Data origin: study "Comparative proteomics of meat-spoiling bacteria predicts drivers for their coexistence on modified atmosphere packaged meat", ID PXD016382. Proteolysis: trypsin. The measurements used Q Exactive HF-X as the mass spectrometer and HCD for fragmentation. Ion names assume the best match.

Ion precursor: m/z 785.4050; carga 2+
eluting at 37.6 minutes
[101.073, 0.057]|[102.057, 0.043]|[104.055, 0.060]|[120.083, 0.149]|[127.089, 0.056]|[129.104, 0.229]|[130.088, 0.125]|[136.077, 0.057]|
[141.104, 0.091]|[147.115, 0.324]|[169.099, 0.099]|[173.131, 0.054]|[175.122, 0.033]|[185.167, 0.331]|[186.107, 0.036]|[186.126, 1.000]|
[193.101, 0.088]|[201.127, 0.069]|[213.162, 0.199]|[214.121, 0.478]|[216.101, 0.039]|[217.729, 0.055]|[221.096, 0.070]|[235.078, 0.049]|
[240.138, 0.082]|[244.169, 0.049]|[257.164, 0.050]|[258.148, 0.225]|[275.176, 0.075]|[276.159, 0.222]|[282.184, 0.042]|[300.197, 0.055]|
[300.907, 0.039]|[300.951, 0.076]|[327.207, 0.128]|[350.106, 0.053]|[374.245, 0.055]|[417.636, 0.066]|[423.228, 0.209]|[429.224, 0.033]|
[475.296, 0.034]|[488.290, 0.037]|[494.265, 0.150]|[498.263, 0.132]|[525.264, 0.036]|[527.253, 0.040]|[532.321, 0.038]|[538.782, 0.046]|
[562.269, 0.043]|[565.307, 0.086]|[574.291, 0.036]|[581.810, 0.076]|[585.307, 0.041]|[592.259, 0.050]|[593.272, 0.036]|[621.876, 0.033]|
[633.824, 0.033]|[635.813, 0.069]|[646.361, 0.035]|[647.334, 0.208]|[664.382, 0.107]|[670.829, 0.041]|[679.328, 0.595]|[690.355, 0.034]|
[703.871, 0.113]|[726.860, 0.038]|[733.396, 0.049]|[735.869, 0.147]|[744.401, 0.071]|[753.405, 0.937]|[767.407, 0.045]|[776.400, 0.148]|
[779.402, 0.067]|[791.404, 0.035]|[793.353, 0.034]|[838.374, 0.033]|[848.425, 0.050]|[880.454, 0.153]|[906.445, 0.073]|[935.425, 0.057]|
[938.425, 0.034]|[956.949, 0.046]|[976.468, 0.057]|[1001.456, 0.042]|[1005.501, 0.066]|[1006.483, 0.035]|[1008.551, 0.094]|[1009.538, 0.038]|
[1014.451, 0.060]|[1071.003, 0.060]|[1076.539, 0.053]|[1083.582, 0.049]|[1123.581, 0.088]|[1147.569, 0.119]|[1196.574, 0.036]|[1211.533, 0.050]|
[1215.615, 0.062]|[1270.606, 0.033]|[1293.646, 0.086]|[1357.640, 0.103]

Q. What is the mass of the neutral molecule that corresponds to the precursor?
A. First m/z − 1.00728, then × 2: 1568.795 Da.

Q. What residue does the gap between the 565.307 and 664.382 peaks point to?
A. Measured gap 99.075 versus residue mass 99.068: a match to valine (V).

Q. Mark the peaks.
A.
147.115 → y(1)
276.159 → y(2)
423.228 → y(3)
494.265 → y(4)
565.307 → y(5)
664.382 → y(6)
779.402 → y(7)
880.454 → y(8)
1008.551 → y(9)
1123.581 → y(10)
1270.606 → y(11)
635.813 → y(11)^2
1357.640 → y(12)
679.328 → y(12)^2
735.869 → y(13)^2
213.162 → b(2)
300.197 → b(3)
562.269 → b(5)
690.355 → b(6)
791.404 → b(7)
906.445 → b(8)
1005.501 → b(9)
1076.539 → b(10)
538.782 → b(10)^2
1147.569 → b(11)
574.291 → b(11)^2
129.104 → y(1)-H2O
130.088 → y(1)-NH3
258.148 → y(2)-H2O
646.361 → y(6)-H2O
1293.646 → y(12)-CH4SO
703.871 → y(13)-CH4SO^2
726.860 → y(13)-H2O^2
282.184 → b(3)-H2O
429.224 → b(4)-H2O
498.263 → b(5)-CH4SO
1083.582 → b(11)-CH4SO
185.167 → a(2)
753.405 → precursor-CH4SO^2
776.400 → precursor-H2O^2
173.131 → int LS-CO
201.127 → int LS
235.078 → int SM(+15.99)
350.106 → int SM(+15.99)D
102.057 → immonium E
104.055 → immonium M
120.083 → immonium F

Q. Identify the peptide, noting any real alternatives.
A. VLSM(+15.99)DKTDVAAFEK - very high, 99%

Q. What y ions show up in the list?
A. y1, y2, y3, y4, y5, y6, y7, y8, y9, y10, y11, y12 and y13.

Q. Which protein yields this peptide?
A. PTS system mannose-specific EIIAB component (KII88_09040, A0AB35G189, Leuconostoc gelidum), residues 272 to 285 (other genes whose proteins hold it: 2).